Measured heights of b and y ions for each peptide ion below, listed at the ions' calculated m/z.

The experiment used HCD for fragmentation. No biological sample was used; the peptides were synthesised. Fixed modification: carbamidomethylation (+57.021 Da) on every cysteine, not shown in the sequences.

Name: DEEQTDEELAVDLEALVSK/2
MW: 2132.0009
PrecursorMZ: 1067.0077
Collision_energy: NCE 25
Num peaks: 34
147.113 4 y1+
234.145 38 y2+
245.077 16 b2+
333.213 27 y3+
374.119 19 b3+
446.297 14 y4+
502.178 20 b4+
517.334 20 y5+
603.226 26 b5+
646.377 16 y6+
718.253 12 b6+
759.461 14 y7+
847.295 17 b7+
874.488 77 y8+
880.452 14 y16++
944.973 6 y17++
973.556 64 y9+
976.338 28 b8+
1044.594 100 y10+
1089.422 29 b9+
1157.678 56 y11+
1160.459 28 b10+
1259.527 16 b11+
1286.720 39 y12+
1374.554 2 b12+
1415.763 24 y13+
1487.638 4 b13+
1530.790 38 y14+
1616.681 4 b14+
1631.837 37 y15+
1687.718 4 b15+
1759.896 4 y16+
1800.802 4 b16+
1899.871 3 b17+

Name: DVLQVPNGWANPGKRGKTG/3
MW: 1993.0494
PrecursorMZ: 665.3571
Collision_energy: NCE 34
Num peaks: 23
177.087 2 y2+
215.103 59 b2+
328.187 26 b3+
362.203 2 y4+
400.741 3 y8++
456.245 22 b4+
457.762 2 y9++
493.281 4 y10++
518.305 7 y5+
555.314 4 b5+
586.320 5 y11++
614.831 28 y12++
671.852 11 y13++
720.379 100 y14++
769.913 24 y15++
800.474 58 y8+
833.942 6 y16++
890.484 4 y17++
914.517 20 y9+
985.554 24 y10+
1228.655 7 y12+
1342.698 4 y13+
1439.750 4 y14+

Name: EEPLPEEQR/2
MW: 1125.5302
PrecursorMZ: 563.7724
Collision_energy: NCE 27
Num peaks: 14
175.119 1 y1+
259.092 10 b2+
303.178 2 y2+
329.661 26 y5++
356.145 5 b3+
386.203 2 y6++
432.220 3 y3+
434.730 39 y7++
469.229 2 b4+
499.251 1 y8++
561.263 3 y4+
658.315 100 y5+
771.400 4 y6+
868.452 29 y7+

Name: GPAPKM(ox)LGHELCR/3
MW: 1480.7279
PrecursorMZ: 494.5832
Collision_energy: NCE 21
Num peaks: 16
155.081 18 b2+
226.119 19 b3+
357.671 11 y5++
384.707 2 b8++
448.234 18 y3+
453.237 20 b9++
516.242 3 y8++
517.758 14 b10++
574.300 2 b11++
577.276 18 y4+
580.289 6 y9++
628.816 100 y10++
654.315 2 b12++
664.334 35 y11++
714.335 7 y5+
768.407 3 b8+

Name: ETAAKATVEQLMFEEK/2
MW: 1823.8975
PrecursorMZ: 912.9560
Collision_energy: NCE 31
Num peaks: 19
147.113 45 y1+
276.155 59 y2+
302.135 59 b3+
373.172 31 b4+
405.198 36 y3+
552.266 59 y4+
572.304 53 b6+
673.352 10 b7+
683.307 52 y5+
726.874 52 y12++
762.392 14 y13++
796.391 16 y6+
848.435 17 y15++
924.450 27 y7+
1053.492 53 y8+
1152.561 41 y9+
1253.608 95 y10+
1324.645 100 y11+
1452.740 17 y12+

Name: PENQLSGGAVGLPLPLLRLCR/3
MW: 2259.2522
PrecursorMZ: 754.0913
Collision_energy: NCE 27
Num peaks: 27
175.119 2 y1+
227.103 22 b2+
341.146 16 b3+
464.281 3 y7++
469.204 23 b4+
569.350 9 y9++
582.288 20 b5+
625.892 2 y10++
654.403 15 y11++
669.320 5 b6+
703.937 11 y12++
726.342 2 b7+
739.455 7 y13++
767.966 13 y14++
783.363 1 b8+
796.477 42 y15++
839.993 100 y16++
854.400 1 b9+
896.535 42 y17++
927.556 1 y7+
953.469 2 b10+
960.564 11 y18++
1010.490 1 b11+
1017.586 29 y19++
1082.107 7 y20++
1123.574 1 b12+
1137.693 1 y9+

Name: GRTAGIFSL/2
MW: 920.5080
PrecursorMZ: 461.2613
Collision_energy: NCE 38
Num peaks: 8
132.102 66 y1+
214.130 9 b2+
219.134 69 y2+
386.215 5 b4+
443.236 58 b5+
556.320 100 b6+
703.389 40 b7+
790.421 12 b8+

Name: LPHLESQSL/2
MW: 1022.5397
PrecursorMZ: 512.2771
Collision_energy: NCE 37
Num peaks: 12
110.071 31 imm H
132.102 100 y1+
211.144 9 b2+
219.134 80 y2+
295.668 5 b5++
339.184 3 b6++
348.203 64 b3+
461.287 24 b4+
590.330 35 b5+
677.362 16 b6+
805.420 11 b7+
892.452 7 b8+

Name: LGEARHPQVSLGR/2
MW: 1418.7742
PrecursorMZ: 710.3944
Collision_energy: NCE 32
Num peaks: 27
171.113 4 b2+
175.119 14 y1+
232.140 4 y2+
300.155 3 b3+
345.224 3 y3+
371.193 3 b4+
378.722 3 y7++
432.257 9 y4+
445.236 9 b8++
447.251 4 y8++
494.770 4 b9++
525.302 4 y9++
527.294 27 b5+
531.325 3 y5+
538.286 6 b10++
560.820 100 y10++
594.828 2 b11++
623.339 2 b12++
625.342 3 y11++
664.353 19 b6+
756.436 41 y7+
889.464 5 b8+
893.495 32 y8+
988.532 5 b9+
1075.564 5 b10+
1245.670 6 b12+
1306.698 2 y12+